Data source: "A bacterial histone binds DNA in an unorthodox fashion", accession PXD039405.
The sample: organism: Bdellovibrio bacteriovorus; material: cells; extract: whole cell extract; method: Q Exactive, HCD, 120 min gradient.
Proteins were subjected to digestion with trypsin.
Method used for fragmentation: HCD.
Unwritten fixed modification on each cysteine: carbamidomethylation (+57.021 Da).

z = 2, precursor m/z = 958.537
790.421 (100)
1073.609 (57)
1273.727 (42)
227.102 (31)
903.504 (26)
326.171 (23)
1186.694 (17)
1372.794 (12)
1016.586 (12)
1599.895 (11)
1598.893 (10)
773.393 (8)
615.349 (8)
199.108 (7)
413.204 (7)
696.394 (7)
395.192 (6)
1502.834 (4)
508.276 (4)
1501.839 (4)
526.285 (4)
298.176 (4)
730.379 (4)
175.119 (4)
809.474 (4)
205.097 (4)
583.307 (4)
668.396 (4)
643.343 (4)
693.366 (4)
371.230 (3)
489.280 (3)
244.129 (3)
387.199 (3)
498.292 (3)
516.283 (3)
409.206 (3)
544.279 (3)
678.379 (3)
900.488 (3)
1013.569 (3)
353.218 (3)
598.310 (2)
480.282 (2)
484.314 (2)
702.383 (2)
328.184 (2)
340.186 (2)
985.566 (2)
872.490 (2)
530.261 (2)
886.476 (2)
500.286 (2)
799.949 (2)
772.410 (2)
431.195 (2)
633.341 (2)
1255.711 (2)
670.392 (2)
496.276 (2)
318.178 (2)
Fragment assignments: 175.119 y1; 199.108 int. PE-CO; 205.097 b2; 227.102 int. PE; 318.178 b3; 326.171 int. PEV; 340.186 int. LPE; 371.230 int. SLGL; 413.204 int. PEVS; 489.280 y5; 500.286 y10-NH3²⁺; 516.283 a5; 526.285 int. PEVSL; 544.279 b5; 583.307 int. PEVSLG; 615.349 a6; 643.343 b6; 693.366 y7; 702.383 a7; 730.379 b7; 772.410 y8-H2O; 773.393 y8-NH3; 790.421 y8; 799.949 y16²⁺; 872.490 a9; 886.476 y9-NH3; 900.488 b9; 903.504 y9; 985.566 a10; 1013.569 b10; 1016.586 y10; 1073.609 y11; 1186.694 y12; 1255.711 y13-H2O; 1273.727 y13; 1372.794 y14; 1501.839 y15; 1502.834 y15 M+1; 1598.893 y16; 1599.895 y16 M+1
Candidate: FGLPEVSLGLIPGFGGTVR
Confidence: 99%
Competing matches: -
Elemental formula: C90H142N22O24; Theoretical neutral mass: 1915.0567 Da; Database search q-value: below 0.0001; Order not fixed by the main ion series: F1-G2, G13-F14, G15-V18